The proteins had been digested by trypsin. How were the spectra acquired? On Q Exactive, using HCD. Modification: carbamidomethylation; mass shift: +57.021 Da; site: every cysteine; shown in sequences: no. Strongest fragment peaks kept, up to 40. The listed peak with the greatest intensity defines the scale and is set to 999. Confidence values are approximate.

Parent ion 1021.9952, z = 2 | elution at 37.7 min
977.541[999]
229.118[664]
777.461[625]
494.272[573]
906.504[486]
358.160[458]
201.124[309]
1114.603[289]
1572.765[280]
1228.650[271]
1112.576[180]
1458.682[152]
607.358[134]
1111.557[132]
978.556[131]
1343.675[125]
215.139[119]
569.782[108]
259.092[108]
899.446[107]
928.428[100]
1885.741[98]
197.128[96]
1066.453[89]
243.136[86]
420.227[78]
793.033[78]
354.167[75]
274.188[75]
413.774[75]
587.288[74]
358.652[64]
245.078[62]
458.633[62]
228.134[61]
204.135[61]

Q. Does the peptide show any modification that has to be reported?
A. No modifications to list.

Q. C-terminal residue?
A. R, arginine.

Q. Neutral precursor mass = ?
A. From (m/z − 1.00728) × 2 we get 2041.976 Da.

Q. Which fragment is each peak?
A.
mz,ion
274.19,y2 +VR
494.27,y4 +GY
607.36,y5 +I
777.46,y7 +GL
906.50,y8 +E
977.54,y9 +A
1114.60,y10 +H
1228.65,y11 +N
1343.68,y12 +D
1458.68,y13 +D
229.12,b2 +VE
358.16,b3 +E
1066.45,b9
420.23,y3-NH3
201.12,a2
215.14,internal-EI-CO
228.13,internal-IN
243.14,internal-EI
259.09,internal-EE

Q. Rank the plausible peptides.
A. VEEINDDNHAEGLIGYVR
ID confidence: secure, 99%

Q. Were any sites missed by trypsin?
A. It has none.

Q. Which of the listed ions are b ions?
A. b2, b3 and b9.

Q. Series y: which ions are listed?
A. y2, y4, y5, y7, y8, y9, y10, y11, y12 and y13.